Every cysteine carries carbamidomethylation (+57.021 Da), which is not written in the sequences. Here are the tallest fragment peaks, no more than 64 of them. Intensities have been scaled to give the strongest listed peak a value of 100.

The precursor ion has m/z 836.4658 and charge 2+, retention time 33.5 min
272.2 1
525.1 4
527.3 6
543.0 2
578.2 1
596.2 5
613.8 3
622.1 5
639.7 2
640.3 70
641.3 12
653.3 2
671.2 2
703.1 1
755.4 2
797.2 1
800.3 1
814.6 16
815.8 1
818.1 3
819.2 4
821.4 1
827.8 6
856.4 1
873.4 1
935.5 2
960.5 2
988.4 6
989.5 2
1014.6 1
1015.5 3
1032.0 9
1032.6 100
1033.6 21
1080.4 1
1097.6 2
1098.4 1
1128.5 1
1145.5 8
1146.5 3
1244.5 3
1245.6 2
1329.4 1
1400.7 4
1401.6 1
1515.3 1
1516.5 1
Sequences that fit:
* TLGRFQLTDIPSAPR: 99%
Modifications: none
Monoisotopic mass: 1670.9104 Da
Precursor mass error: +4.0 ppm
Backbone bonds with an ion: 3 of 14
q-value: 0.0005
Protein match: Chaperone protein DnaK (dnaK, A0A2T5ILN3)
Species: Trichococcus patagoniensis
Measured neutral mass: 1670.917 Da
Labelled peaks:
* 527.3 = y5
* 640.3 = y6
* 1244.5 = y11
* 1032.6 = b9
* 1145.5 = b10
* 613.8 = y11-H2O(2+)
* 1015.5 = b9-NH3
* 641.3 = y6 M+1
* 1033.6 = b9 M+1
* 1146.5 = b10 M+1
* 1245.6 = y11 M+1

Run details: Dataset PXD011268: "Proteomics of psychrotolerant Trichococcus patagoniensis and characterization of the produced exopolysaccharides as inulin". Sample species: Trichococcus patagoniensis. Experimental condition: strain: DSM 18806T; material: cells; treatment: growth at 30 °C; extract: French press lysate, in-gel tryptic digest; fraction: gel slice a. The digesting enzyme was trypsin. These are CID spectra acquired on LTQ Orbitrap. The fragment scans are low resolution (about ±0.5 m/z).